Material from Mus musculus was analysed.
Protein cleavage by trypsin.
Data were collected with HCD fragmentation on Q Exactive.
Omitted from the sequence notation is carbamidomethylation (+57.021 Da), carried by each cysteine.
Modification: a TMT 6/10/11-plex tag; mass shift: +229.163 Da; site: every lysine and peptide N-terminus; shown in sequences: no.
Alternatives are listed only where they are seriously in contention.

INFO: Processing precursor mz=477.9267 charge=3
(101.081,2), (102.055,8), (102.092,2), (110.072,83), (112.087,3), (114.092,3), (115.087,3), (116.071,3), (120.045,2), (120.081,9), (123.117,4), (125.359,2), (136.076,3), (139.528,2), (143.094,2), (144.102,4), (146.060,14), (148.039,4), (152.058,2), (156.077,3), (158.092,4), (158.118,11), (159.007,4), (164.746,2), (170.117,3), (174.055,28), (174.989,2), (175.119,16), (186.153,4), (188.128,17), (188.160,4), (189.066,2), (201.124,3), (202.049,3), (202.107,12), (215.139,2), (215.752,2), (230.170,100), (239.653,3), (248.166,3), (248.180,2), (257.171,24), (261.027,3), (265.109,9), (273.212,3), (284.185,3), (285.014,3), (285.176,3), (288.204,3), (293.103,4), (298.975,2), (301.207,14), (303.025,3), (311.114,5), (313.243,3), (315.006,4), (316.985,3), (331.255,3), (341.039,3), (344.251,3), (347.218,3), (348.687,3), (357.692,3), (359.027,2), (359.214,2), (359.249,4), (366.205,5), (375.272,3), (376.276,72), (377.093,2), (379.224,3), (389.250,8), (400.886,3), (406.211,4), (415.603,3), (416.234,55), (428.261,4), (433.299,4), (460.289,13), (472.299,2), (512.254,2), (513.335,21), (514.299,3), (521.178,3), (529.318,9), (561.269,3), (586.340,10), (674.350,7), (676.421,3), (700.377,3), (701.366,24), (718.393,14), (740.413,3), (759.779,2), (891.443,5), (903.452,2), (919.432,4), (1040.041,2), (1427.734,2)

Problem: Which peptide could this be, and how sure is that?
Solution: ADLGDW(diox)HK [fairly high, 90%]

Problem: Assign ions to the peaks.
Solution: 230.170 (cleaved tag), 110.072 (H immonium), 376.276 (y1), 416.234 (b2), 701.366 (b5), 257.171 (y2^2), 513.335 (y2), 301.207 (b1), 586.340 (b4), 529.318 (b3), 366.205 (y3^2), 891.443 (a6), 919.432 (b6), 359.249 (y1-NH3), 273.212 (a1), 357.692 (y3-NH3^2), 903.452 (y5)

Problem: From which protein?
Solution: Titin (Ttn, A2ASS6), residues 30084 to 30091.

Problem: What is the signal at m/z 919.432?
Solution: m/z 919.432 is identified as b6, representing the first 6 residues (ADLGDW), charge 1+.

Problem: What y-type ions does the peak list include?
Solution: y1, y2, y3 and y5.

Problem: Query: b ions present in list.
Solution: b1, b2, b3, b4, b5 and b6.